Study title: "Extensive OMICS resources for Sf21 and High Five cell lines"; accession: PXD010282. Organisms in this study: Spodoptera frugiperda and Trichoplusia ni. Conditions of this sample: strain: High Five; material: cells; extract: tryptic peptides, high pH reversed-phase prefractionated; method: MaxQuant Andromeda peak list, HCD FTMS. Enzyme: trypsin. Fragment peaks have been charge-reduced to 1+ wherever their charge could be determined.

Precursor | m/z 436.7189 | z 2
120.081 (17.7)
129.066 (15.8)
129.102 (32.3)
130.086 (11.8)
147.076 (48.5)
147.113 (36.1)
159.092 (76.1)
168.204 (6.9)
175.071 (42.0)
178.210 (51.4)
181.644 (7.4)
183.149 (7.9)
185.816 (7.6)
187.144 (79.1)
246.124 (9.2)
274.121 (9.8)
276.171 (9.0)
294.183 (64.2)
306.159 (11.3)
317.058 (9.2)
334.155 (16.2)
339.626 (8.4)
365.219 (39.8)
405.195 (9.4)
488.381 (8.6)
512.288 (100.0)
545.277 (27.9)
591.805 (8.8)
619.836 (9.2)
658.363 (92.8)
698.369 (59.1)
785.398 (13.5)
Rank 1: SSWFAFK
Assignment confidence: confident, 99%
Bonds covered: 6 of 6; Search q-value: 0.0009; Protein's organism: Trichoplusia ni; Order not fixed by the main ion series: none
What each peak is:
120.081 (17.7) "Imm-F"
129.066 (15.8) "unassigned"
129.102 (32.3) "y1-H2O"
130.086 (11.8) "y1-NH3"
147.076 (48.5) "a2"
147.113 (36.1) "y1"
159.092 (76.1) "Imm-W"
168.204 (6.9) "unassigned"
175.071 (42.0) "b2"
178.210 (51.4) "unassigned"
181.644 (7.4) "unassigned"
183.149 (7.9) "unassigned"
185.816 (7.6) "unassigned"
187.144 (79.1) "unassigned"
246.124 (9.2) "SW-CO internal"
274.121 (9.8) "SW internal"
276.171 (9.0) "y2-H2O"
294.183 (64.2) "y2"
306.159 (11.3) "WF-CO internal"
317.058 (9.2) "unassigned"
334.155 (16.2) "WF internal"
339.626 (8.4) "unassigned"
365.219 (39.8) "y3"
405.195 (9.4) "WFA internal"
488.381 (8.6) "unassigned"
512.288 (100.0) "y4"
545.277 (27.9) "unassigned"
591.805 (8.8) "unassigned"
619.836 (9.2) "unassigned"
658.363 (92.8) "unassigned"
698.369 (59.1) "y5"
785.398 (13.5) "y6"